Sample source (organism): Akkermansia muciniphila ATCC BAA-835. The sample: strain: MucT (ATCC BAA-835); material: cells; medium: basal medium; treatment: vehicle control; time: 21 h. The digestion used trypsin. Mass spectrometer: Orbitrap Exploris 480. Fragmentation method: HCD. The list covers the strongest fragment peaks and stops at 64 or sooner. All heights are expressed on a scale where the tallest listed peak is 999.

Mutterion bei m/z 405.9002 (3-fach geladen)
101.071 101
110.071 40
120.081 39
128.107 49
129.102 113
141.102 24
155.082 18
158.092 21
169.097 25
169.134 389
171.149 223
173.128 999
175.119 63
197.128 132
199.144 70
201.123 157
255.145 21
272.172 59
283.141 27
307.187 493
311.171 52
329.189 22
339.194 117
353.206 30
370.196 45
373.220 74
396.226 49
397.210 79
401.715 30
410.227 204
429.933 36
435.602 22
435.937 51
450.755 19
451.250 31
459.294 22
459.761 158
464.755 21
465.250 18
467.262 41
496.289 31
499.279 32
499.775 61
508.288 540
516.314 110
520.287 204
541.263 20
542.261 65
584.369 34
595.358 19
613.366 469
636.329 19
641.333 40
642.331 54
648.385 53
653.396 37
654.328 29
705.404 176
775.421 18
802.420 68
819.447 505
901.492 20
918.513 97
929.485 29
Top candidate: TVPVNGKFTPR [99%]
Chemical formula: C55H90N16O15
Monoisotopic mass: 1214.6772 Da
Error: +1.3 ppm
Intensity explained: 63%
Cleavages seen: 9 of 10
Species: Akkermansia muciniphila
Explained peaks: 120.08 is imm(F), 158.09 is y1-NH3, 169.13 is internal VP-CO, 173.13 is a2, 175.12 is y1, 197.13 is internal VP, 201.12 is b2, 255.15 is y2-NH3, 272.17 is y2, 311.17 is internal PVN, 339.19 is y9³⁺, 353.21 is y6²⁺, 373.22 is y3, 401.72 is y7-NH3²⁺, 410.23 is y7²⁺, 450.76 is y8-H2O²⁺, 451.25 is y8-NH3²⁺, 459.76 is y8²⁺, 496.29 is internal PVNGK, 499.28 is y9-H2O²⁺, 499.78 is y9-NH3²⁺, 508.29 is y9²⁺, 520.29 is y4, 648.39 is y5, 705.40 is y6, 802.42 is y7-NH3, 819.45 is y7, 901.49 is y8-NH3, 918.51 is y8